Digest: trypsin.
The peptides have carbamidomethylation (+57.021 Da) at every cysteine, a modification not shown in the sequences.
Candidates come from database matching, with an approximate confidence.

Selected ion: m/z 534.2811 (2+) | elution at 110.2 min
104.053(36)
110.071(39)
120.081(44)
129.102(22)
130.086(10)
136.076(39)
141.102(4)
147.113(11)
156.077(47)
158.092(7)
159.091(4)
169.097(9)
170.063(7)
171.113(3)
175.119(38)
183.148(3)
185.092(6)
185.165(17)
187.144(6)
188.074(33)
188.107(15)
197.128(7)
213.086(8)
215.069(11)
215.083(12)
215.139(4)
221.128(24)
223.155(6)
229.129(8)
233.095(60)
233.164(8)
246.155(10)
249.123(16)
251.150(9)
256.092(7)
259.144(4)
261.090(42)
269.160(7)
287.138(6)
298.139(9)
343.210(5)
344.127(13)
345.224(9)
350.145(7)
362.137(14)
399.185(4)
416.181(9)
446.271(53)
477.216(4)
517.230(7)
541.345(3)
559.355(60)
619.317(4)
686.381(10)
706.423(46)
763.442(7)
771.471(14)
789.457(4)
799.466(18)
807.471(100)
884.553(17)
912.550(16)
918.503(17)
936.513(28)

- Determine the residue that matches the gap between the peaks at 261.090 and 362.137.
  The interval measures 101.047 and matches threonine (T), residue mass 101.048.

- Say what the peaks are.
  y1 +R 175.119, y2 +A 246.155, y3 +V 345.224, y4 +T 446.271, y5 +L 559.355, y6 +F 706.423, y7 +T 807.471, y8 +E 936.513, b2 +ME 261.090, b3 +T 362.137, y1-NH3 158.092, y2-NH3 229.129, y5-H2O 541.345, y7-H2O 789.457, y8-H2O 918.503, b3-H2O 344.127, a2 233.095, VA internal 171.113, LT-CO internal 187.144, LT-H2O internal 197.128, LT internal 215.139, TF-CO internal 221.128, TF internal 249.123, immonium M 104.053, immonium F 120.081

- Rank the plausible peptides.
  METFLTVAR
Assignment confidence: very strong, 99%

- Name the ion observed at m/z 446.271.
  m/z 446.271 represents y4, namely the last 4 residues (TVAR), charge 1+.

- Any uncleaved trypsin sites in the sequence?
  It has none.

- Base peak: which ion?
  The ion at m/z 807.471 is y7, corresponding to the last 7 residues (TFLTVAR), charge 1+.